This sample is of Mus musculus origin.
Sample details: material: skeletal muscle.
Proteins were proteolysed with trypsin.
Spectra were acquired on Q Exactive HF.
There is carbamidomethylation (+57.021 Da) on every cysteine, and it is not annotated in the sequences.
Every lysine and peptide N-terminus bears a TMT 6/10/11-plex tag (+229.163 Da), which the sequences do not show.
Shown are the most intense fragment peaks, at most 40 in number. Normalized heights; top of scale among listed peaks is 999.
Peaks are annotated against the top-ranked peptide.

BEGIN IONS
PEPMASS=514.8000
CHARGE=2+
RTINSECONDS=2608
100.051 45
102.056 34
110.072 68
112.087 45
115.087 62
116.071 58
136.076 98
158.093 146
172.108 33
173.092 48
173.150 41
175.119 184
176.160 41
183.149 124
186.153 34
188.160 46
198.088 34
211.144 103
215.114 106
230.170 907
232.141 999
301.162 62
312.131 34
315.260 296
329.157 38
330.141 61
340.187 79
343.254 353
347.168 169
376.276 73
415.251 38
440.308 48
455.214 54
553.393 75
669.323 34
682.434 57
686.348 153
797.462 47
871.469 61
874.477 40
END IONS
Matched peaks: y1 (175.119), y2 (232.141), y3 (347.168), y6 (686.348), b1 (343.254), b2 (440.308), b3 (553.393), b4 (682.434), b5 (797.462), y1-NH3 (158.093), y2-NH3 (215.114), y3-H2O (329.157), y3-NH3 (330.141), y6-NH3 (669.323), a1 (315.260), internal-PL-CO (183.149), internal-PL (211.144), internal-PLE (340.187), internal-PLEN[Deamidated] (455.214), imm. E (102.056), imm. R-NH3 (112.087), whole tag (230.170)
Putative IDs:
#1 LPLEN[Deamidated]GR	secure
PTMs: deamidation on N5 | Theoretical neutral mass: 1027.5865 Da | Mass error: -1.0 ppm | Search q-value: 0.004 | Taxon: Mus musculus | Neutral mass: 1027.585 Da | Order not fixed by the main ion series: none